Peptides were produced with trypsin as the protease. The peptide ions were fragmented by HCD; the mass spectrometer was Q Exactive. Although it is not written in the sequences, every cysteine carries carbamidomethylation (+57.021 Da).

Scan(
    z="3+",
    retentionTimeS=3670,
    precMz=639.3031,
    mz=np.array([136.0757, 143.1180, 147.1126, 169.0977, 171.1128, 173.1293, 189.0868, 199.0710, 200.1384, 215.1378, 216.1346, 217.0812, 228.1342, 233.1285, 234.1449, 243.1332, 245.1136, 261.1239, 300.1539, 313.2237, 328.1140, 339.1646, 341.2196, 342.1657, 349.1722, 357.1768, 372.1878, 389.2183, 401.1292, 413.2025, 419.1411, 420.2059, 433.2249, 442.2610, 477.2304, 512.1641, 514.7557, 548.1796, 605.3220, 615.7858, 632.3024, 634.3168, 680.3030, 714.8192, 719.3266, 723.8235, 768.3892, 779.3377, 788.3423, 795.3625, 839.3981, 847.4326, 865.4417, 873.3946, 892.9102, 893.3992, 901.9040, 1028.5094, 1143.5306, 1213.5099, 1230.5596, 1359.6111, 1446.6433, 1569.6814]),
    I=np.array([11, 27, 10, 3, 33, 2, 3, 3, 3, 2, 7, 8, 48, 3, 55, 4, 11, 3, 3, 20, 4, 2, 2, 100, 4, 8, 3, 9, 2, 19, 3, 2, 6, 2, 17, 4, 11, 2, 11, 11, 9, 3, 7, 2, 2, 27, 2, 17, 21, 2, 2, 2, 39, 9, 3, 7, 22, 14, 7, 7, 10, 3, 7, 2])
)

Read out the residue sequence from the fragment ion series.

Precursor (3+) at m/z 639.3031: neutral mass 1914.887 Da.

Stepping through the y ions from the C-terminus, beginning from water plus a proton (19.018):
y1 147.1126: +128.0948 = K
y2 234.1449: +87.0323 = S
y3 349.1722: +115.0273 = D
y4 420.2059: +71.0337 = A
y5 477.2304: +57.0245 = G
y6 605.3220: +128.0916 = K
y7 768.3892: +163.0672 = Y
y8 865.4417: +97.0525 = P
y9 1028.5094: +163.0677 = Y
y10 1143.5306: +115.0212 = D
y11 1230.5596: +87.0290 = S
y12 1359.6111: +129.0515 = E
y13 1446.6433: +87.0322 = S
What remains between the final y ion and the whole peptide (MH+)? 469.25 = a gap of unknown composition

b fragments, read from the N-terminus, starting with one proton (1.007):
b2 171.1128: +170.1055 = possibly A + V, or G + L/I (order not shown)
b3 228.1342: +57.0214 = G
b4 341.2196: +113.0854 = L/I

From b 341.2196, y 1446.6433 and the neutral mass: 129.04 = E

That gives {170.1055}GLESESDYPYKGADSK; these steps do not settle the rest. Leu and Ile weigh the same, so both are written L.

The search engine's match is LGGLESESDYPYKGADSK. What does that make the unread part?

Gap 170.1055 -> LG (170.106)
The peptide's calculated mass is 1914.885 Da.

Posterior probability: 99%
Peak labels: immonium Y (136.0757), a_2+ (143.1180), y_1+ (147.1126), b_2+ (171.1128), ES-CO internal (189.0868), ES-H2O internal (199.0710), a_3+ (200.1384), LE-CO internal (215.1378), y_2-H2O+ (216.1346), ES internal (217.0812), b_3+ (228.1342), YP-CO internal (233.1285), y_2+ (234.1449), LE internal (243.1332), YP internal (261.1239), GLE internal (300.1539), a_4+ (313.2237), b_4+ (341.2196), y_3+ (349.1722), GGLE internal (357.1768), KGAD internal (372.1878), PYK internal (389.2183), SESD internal (419.1411), y_4+ (420.2059), y_8++ (433.2249), y_5+ (477.2304), y_9++ (514.7557), y_6+ (605.3220), y_11++ (615.7858), PYKGAD internal (632.3024), y_12++ (680.3030), y_13-H2O++ (714.8192), y_13++ (723.8235), y_7+ (768.3892), y_14-H2O++ (779.3377), y_14++ (788.3423), y_8-H2O+ (847.4326), y_8+ (865.4417), y_16++ (873.3946), y_17-H2O++ (892.9102), y_17-NH3++ (893.3992), y_17++ (901.9040), y_9+ (1028.5094), y_10+ (1143.5306), y_11+ (1230.5596), y_12+ (1359.6111), y_13+ (1446.6433)